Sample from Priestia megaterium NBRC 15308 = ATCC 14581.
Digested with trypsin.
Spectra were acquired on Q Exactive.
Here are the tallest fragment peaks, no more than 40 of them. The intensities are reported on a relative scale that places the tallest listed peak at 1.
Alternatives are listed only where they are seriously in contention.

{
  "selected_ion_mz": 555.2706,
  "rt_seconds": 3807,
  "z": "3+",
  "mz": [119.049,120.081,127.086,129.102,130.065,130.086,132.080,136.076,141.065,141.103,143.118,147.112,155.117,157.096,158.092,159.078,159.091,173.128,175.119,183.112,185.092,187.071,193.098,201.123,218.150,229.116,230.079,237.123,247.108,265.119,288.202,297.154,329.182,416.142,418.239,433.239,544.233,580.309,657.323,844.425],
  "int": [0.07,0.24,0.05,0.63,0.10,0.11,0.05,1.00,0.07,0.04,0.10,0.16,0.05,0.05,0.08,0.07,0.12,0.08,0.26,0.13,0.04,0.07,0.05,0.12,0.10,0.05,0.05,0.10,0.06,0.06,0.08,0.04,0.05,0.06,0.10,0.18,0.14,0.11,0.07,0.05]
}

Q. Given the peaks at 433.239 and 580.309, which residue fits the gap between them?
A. The residue mass of phenylalanine (F) is 147.068, which matches the gap of 147.070.

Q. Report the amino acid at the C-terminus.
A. The residue is lysine (K).

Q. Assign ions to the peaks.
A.
147.112	y1 +K
218.150	y2 +A
433.239	y4 +SQ
580.309	y5 +F
844.425	y7 +TY
544.233	b5
657.323	b6 +I
129.102	y1-H2O
130.086	y1-NH3
201.123	y2-NH3
329.182	y3-NH3
297.154	b3-H2O
159.078	int(DA-CO)
187.071	int(DA)
229.116	int(DI)
230.079	int(ND)
237.123	int(YT-CO)
247.108	int(YT-H2O)
265.119	int(YT)
416.142	int(DAND)
120.081	imm F
136.076	imm Y

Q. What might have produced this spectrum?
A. KDANDIYTYFSQAK
Confidence: 99%